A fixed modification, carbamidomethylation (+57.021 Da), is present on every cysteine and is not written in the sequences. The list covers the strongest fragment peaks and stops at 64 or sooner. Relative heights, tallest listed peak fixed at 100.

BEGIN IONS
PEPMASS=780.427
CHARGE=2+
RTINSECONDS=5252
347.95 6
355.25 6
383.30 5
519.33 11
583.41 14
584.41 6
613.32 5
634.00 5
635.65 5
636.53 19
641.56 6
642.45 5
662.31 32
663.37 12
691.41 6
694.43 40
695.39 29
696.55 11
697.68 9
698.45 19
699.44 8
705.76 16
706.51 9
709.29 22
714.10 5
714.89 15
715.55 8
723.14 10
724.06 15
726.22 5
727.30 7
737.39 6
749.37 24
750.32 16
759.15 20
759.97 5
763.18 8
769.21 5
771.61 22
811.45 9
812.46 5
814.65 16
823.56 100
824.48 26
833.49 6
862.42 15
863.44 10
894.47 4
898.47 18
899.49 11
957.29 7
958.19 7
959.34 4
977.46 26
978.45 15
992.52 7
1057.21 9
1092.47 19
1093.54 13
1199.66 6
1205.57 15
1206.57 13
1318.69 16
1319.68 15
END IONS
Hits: {"IKILDDLSPRDQF": "99%"}
Formula: C70H114N18O22 | Theoretical neutral mass: 1558.8355 Da | Backbone bonds with an ion: 8 of 12 | Organism: Homo sapiens | Observed mass: 1558.839 Da | Residues whose order the peaks leave open: P9-F13
Fragment annotation:
y5: 662.31
y8: 977.46
y6: 749.37
precursor-H2O++: 771.61
b6: 698.45
y9: 1092.47
b8: 898.47
y11: 1318.69
y12++: 724.06
y10: 1205.57
y8 iso1: 978.45
y11 iso1: 1319.68
y7: 862.42
b5: 583.41
y10 iso1: 1206.57
y9 iso1: 1093.54
y5 iso1: 663.37
b8 iso1: 899.49
y7 iso1: 863.44
b7: 811.45
b6 iso1: 699.44
b3: 355.25
b5 iso1: 584.41
b7 iso1: 812.46

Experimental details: Sample source (organism): Homo sapiens. Sample conditions: method: Orbitrap Fusion Lumos, chymotrypsin digest, CID. Digestion was done with chymotrypsin. Tandem mass spectra were obtained by CID. The fragment scans are low resolution (about ±0.5 m/z).